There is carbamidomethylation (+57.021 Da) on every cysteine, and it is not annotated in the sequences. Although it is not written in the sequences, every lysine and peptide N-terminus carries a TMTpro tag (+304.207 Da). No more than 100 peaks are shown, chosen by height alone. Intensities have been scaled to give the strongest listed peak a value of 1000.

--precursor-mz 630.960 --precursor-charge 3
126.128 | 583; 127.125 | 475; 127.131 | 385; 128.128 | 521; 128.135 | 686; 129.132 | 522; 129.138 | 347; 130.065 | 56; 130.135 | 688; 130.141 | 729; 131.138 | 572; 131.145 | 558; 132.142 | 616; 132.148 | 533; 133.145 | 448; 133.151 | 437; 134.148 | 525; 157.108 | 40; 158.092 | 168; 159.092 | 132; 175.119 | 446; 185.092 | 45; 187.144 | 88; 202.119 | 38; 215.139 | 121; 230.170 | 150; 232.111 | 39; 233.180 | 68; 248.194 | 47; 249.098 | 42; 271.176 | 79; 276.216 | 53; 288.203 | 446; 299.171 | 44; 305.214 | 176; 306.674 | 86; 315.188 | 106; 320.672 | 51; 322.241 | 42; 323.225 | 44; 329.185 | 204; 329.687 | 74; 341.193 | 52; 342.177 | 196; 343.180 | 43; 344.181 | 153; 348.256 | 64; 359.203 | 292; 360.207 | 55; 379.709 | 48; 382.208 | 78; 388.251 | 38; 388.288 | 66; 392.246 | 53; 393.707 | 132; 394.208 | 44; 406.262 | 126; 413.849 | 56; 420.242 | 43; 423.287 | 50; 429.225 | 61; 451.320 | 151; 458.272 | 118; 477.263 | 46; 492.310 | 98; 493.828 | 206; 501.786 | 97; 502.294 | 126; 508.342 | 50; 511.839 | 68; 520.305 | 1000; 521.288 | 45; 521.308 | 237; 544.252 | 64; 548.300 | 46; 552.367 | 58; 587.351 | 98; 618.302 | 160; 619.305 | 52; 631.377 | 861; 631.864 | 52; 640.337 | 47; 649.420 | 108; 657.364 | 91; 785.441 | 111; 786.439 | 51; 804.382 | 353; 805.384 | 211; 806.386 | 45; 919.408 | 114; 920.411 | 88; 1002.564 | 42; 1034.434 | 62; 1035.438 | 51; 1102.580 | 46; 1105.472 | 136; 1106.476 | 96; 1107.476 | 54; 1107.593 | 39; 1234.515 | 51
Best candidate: TNHEADDWCVPSR, probability 99%
Modified residues: only the fixed ones | Formula: C73[13C]7H120N22[15N]2O27S | Taxon: Rattus norvegicus | Measured neutral mass: 1889.858 Da
Explained peaks: y(1) (175.119), y(3) (359.203), y(4) (458.272), y(5) (618.302), y(6) (804.382), y(7) (919.408), y(8) (1034.434), y(9) (1105.472), y(10) (1234.515), b(1) (406.262), b(2) (520.305), b(3) (657.364), b(3) 2+ (329.185), b(4) 2+ (393.707), b(5) 2+ (429.225), b(7) 2+ (544.252), y(1)-H2O (157.108), y(1)-NH3 (158.092), y(3)-H2O (341.193), y(3)-NH3 (342.177), b(2)-H2O (502.294), b(3)-NH3 (640.337), b(3)-NH3 2+ (320.672), a(2) (492.310), internal PS (185.092), Imm-W (159.092), intact tag (305.214), reporter (126.128), reporter (127.125), reporter (127.131), reporter (128.128), reporter (128.135), reporter (129.132), reporter (129.138), reporter (130.135), reporter (130.141), reporter (131.138), reporter (131.145), reporter (132.142), reporter (132.148), reporter (133.145), reporter (133.151), reporter (134.148), b(3) 2+ iso1 (329.687), y(3)-NH3 iso1 (343.180), y(3) iso1 (360.207), b(4) 2+ iso1 (394.208), b(2) iso1 (521.308), y(5) iso1 (619.305), y(6) iso1 (805.384), y(6) iso2 (806.386), y(7) iso1 (920.411), y(8) iso1 (1035.438), y(9) iso1 (1106.476), y(9) iso2 (1107.476)

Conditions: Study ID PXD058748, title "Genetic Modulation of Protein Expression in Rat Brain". The specimen is from Rattus norvegicus. Sample conditions: material: whole brain. Proteolytic enzyme: trypsin. Note that the data were acquired on Orbitrap Fusion with HCD fragmentation.